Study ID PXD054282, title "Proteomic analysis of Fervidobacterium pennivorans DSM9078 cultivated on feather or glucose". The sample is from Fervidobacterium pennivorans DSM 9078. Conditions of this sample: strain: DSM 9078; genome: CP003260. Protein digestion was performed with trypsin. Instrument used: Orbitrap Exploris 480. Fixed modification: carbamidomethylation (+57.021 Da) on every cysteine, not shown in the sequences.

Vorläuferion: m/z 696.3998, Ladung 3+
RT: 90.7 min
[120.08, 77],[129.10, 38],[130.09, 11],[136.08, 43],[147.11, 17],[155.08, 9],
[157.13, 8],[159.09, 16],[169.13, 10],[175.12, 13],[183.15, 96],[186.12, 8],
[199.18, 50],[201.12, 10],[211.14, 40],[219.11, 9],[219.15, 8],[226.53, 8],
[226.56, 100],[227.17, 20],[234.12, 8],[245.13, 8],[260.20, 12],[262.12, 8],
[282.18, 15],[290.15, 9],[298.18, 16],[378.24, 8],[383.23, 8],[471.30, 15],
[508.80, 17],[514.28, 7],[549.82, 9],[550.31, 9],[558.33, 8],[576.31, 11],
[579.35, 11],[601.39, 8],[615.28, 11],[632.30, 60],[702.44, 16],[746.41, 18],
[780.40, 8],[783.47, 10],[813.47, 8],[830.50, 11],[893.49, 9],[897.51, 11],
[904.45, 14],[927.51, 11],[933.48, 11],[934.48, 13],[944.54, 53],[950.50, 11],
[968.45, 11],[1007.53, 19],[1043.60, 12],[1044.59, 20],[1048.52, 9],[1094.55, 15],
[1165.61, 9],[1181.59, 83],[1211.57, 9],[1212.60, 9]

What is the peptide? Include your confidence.
- KGNKELLNFVNQTLDILK - almost certain

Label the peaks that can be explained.
| m/z | ion |
|---|---|
| 120.08 | immonium F |
| 129.10 | y1-H2O |
| 130.09 | y1-NH3 |
| 147.11 | y1 |
| 186.12 | b2 |
| 260.20 | y2 |
| 383.23 | b7-H2O 2+ |
| 514.28 | b9-NH3 2+ |
| 601.39 | y5 |
| 702.44 | y6 |
| 783.47 | b7 |
| 813.47 | y7-NH3 |
| 830.50 | y7 |
| 897.51 | b8 |
| 927.51 | y8-NH3 |
| 944.54 | y8 |
| 1043.60 | y9 |
| 1044.59 | b9 |